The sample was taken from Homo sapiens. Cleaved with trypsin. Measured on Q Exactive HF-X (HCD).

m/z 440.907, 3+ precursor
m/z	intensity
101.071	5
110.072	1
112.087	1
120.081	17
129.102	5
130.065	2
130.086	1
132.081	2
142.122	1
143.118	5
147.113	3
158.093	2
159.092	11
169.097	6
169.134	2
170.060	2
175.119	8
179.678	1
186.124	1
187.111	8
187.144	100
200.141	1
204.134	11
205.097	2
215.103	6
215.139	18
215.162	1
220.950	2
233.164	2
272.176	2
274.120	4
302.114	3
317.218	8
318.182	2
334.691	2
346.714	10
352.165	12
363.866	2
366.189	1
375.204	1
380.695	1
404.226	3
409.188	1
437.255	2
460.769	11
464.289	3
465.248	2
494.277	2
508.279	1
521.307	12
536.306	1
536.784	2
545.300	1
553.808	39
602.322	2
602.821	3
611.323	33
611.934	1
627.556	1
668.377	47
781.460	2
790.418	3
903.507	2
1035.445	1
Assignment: VDWLDRLTFR (99%)
Formula: C61H93N17O16; Explained intensity: 33%; Bond coverage: 6 of 9; Precursor neutral mass: 1319.699 Da
Fragment ions:
553.808	y8++
611.323	y9++
120.081	imm F
460.769	y7++
159.092	imm W
346.714	y5++
175.119	y1
215.103	b2
404.226	y6++
790.418	y6-NH3
903.507	y7-NH3
602.322	y9-H2O++
158.093	y1-NH3
112.087	imm R-NH3
545.300	y8-NH3++
Apparently also in the isolation window: TLFGFLGK (2+, m/z 441.76): y1 147.113, y2 204.134, b2 215.139, y3 317.218, y4 464.289, y5 521.307, y6 668.377, y7 781.460